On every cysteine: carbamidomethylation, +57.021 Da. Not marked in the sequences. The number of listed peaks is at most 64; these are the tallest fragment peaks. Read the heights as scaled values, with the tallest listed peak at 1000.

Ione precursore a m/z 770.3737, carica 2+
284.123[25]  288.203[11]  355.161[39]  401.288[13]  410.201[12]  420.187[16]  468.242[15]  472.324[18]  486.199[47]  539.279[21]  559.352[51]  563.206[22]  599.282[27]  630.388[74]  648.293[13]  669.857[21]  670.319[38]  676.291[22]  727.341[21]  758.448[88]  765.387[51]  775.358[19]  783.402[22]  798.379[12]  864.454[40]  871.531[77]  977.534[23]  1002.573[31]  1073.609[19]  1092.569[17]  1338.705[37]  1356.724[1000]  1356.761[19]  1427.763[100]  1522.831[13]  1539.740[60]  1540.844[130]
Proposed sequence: N(+0.98)GAGFDIVSGGELFR (confidence 80%)
Peak assignments: y(7) at 765.387, y(8) at 864.454, y(9) at 977.534, y(10) at 1092.569, b(6) at 563.206, b(7) at 676.291, b(8) at 775.358, a(7) at 648.293, p at 1539.740

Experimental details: The sample derives from Akkermansia muciniphila ATCC BAA-835. Experimental condition: strain: ATCC BAA-835; treatment: monoculture; medium: BHI base medium; material: cell pellet; time: 24 h. Proteolysis: trypsin. For these measurements the instrument was timsTOF Pro.